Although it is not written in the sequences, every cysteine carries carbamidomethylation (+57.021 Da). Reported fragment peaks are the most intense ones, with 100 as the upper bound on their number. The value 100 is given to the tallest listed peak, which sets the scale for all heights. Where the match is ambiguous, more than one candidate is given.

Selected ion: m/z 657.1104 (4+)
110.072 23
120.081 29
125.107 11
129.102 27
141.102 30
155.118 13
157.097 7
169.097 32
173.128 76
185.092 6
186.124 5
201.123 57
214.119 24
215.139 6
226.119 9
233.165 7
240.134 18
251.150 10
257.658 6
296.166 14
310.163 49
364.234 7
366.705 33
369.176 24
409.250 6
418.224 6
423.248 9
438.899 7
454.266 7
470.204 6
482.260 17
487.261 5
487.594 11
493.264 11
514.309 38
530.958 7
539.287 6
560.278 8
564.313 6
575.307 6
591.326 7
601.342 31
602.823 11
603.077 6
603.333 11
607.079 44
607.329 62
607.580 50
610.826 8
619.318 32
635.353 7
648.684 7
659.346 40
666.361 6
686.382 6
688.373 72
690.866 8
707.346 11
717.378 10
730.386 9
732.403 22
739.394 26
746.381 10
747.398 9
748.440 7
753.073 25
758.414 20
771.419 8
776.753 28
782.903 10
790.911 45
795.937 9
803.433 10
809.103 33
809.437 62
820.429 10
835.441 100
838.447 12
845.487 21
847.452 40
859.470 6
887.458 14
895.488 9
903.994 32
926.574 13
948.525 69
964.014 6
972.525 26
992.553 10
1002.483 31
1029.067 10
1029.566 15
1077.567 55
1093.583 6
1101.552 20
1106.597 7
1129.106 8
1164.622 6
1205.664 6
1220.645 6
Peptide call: LSPAAELHLIFNNKEIFSSPNRK
Certainty: confident
Chemical formula: C119H189N33O34 | Calculated monoisotopic mass: 2624.4075 Da | Cleavages seen: 17 of 22 | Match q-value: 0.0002 | Protein's organism: Homo sapiens | Measured neutral mass: 2624.412 Da
Interpreted peaks:
y7	835.441
a2	173.128
y6	688.373
y8	948.525
y21^4+ iso1	607.329
y21^3+ iso1	809.437
b2	201.123
y9	1077.567
y21^4+ iso2	607.580
y13^2+	790.911
y21^4+	607.079
y14^2+	847.452
y4	514.309
y21^3+	809.103
y15^2+	903.994
PAAELH internal	619.318
PA internal	169.097
y5	601.342
PA-CO internal	141.102
immonium F	120.081
y20^3+	776.753
y1-H2O	129.102
y16^2+	972.525
y19^3+	753.073
PAAE internal	369.176
immonium H	110.072
PAA internal	240.134
PAAEL internal	482.260
y17^2+ iso1	1029.566
y14-H2O^2+	838.447
y10^2+	603.333
y17^2+	1029.067
y12^2+	717.378
LH internal	251.150
y15-NH3^2+	895.488
y19^2+	1129.106
y16^3+	648.684
SP-CO internal	157.097
LHL internal	364.234
y18^2+	1093.583
y4^2+	257.658
y10	1205.664
y16-NH3^2+	964.014
y20^2+	1164.622
y7^2+	418.224
y9^2+	539.287
y17^3+	686.382
SP internal	185.092

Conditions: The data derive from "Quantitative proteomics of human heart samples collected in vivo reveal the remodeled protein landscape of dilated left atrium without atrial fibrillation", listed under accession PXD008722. Sample species: Homo sapiens. Sample details: material: right atrium biopsy; clinical group: mitral valve regurgitation; fraction: 6. The peptides result from digestion with trypsin. Peptides were fragmented with HCD and the spectra were recorded on Q Exactive.